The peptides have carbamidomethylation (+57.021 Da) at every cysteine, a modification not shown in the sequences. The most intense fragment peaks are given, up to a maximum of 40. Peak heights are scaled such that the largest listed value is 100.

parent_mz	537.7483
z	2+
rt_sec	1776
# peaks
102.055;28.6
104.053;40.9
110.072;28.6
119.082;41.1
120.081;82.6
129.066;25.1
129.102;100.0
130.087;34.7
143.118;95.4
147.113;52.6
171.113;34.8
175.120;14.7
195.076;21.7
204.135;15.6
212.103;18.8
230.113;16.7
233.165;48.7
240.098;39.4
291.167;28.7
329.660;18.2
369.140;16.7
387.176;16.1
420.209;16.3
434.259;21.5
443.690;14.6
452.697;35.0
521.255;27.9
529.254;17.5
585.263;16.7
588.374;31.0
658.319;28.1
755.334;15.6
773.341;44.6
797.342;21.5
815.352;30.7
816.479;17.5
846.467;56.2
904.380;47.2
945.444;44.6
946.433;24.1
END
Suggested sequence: GLMDHTESGK
Chance of being right: 99%
Elemental formula: C43H71N13O17S
Monoisotopic mass: 1073.4812 Da
Precursor error: +0.8 ppm
Explained intensity: 54%
Bond coverage: 8 of 9
Protein match: Hepatocyte growth factor (HGF, P14210)
Species: Homo sapiens
Precursor neutral mass: 1073.482 Da
Residues whose order the peaks leave open: G1-L2
Fragment ions: y1-H2O = 129.102, a2 = 143.118, y1 = 147.113, y8 = 904.380, y7 = 773.341, M immonium = 104.053, y8(2+) = 452.697, b2 = 171.113, y1-NH3 = 130.087, y3 = 291.167, E immonium = 102.055, H immonium = 110.072, y6 = 658.319, y5 = 521.255, y6(2+) = 329.660, y4 = 420.209, y7(2+) = 387.176, y7-H2O = 755.334, y2 = 204.135, y8-H2O(2+) = 443.690

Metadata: The sample material stems from Homo sapiens. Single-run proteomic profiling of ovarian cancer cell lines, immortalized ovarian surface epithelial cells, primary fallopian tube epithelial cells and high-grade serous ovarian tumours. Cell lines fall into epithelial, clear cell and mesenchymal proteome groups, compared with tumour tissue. Conditions of this sample: material: cell line; strain: A2780. The protease used was trypsin. Fragmentation = HCD.